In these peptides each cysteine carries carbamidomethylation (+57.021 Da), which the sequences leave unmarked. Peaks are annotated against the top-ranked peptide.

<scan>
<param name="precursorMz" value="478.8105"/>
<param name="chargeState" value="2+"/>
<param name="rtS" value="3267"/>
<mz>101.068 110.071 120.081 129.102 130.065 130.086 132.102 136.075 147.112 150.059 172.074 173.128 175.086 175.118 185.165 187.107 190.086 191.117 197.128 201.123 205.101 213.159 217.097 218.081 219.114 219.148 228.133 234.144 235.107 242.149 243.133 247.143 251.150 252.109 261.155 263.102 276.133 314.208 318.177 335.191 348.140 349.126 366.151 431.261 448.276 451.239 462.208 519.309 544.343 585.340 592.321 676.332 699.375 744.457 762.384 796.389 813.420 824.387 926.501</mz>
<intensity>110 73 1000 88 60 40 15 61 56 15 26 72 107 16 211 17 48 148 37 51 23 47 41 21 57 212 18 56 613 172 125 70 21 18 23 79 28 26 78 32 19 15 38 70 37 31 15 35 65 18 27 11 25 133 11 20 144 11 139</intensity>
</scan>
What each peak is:
| m/z | ion |
|---|---|
| 147.112 | y1 +K |
| 261.155 | y3 +GG |
| 318.177 | y4 +G |
| 431.261 | y5 +L |
| 544.343 | y6 +I |
| 744.457 | y8 +SI |
| 213.159 | b2 +VL |
| 129.102 | y1-H2O |
| 130.086 | y1-NH3 |
| 187.107 | y2-NH3 |
| 185.165 | a2 |
Rank 1: VLSIILGGGK
Reliability: near certain, 99%
Modifications: none
Theoretical neutral mass: 955.6066 Da
Mass error: -0.2 ppm
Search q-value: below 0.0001
Further peaks fit a co-eluting peptide: DFFVINNHLTSK (3+), giving y2 234.144, b2 263.102, y3 335.191, y4 448.276, y6 699.375, y7 813.420, y8 926.501

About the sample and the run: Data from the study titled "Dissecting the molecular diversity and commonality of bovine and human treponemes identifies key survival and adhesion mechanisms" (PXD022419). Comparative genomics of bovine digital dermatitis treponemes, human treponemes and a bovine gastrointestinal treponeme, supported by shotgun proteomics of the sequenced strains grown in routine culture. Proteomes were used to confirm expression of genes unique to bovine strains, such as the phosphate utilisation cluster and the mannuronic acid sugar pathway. Sample details: material: cell pellet. Enzyme used for proteolysis: trypsin. Data acquired on Q Exactive.